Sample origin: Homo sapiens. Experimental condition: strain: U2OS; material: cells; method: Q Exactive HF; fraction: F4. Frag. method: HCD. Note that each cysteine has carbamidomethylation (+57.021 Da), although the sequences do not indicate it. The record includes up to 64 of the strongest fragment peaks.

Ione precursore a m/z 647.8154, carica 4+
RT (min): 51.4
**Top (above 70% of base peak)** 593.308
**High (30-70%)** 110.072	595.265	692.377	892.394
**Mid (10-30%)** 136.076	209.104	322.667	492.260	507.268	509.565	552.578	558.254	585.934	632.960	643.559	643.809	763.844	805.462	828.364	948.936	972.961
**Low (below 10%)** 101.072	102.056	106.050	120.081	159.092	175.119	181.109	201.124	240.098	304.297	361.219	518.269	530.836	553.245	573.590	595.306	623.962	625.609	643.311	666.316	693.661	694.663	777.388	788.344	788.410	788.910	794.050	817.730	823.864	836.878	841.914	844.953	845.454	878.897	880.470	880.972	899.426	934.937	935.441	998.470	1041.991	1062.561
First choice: HAAGGLHFDDRFSDEQLVTMSVR (very high)
Elemental formula: C111H170N34O36S; Calculated mass: 2587.2238 Da; Mass error: +3.4 ppm; Share of listed intensity explained: 78%; Cleavages seen: 14 of 22; Species: Homo sapiens; Measured neutral mass: 2587.232 Da; Stretches of unproven order: A3-L6, D10-D14, S21-V22
Marked peaks: imm Q at 101.072, imm E at 102.056, imm H at 110.072, imm F at 120.081, y1 at 175.119, a2 at 181.109, VT internal at 201.124, b2 at 209.104, b7++ at 322.667, y3 at 361.219, y4 at 492.260, b6 at 507.268, b14+++ at 509.565, b15+++ at 552.578, y5 at 593.308, b16+++ at 595.265, b17+++ at 632.960, p-H2O++++ at 643.311, p-NH3++++ at 643.559, p-NH3++++ M+1 at 643.809, y6 at 692.377, y17+++ at 694.663, b14++ at 763.844, y21+++ at 794.050, y7 at 805.462, y22+++ at 817.730, b15++ at 828.364, y14++ at 841.914, b16++ at 892.394, y15++ at 899.426, b17++ at 948.936, y16++ at 972.961, b18++ at 998.470, y9 at 1062.561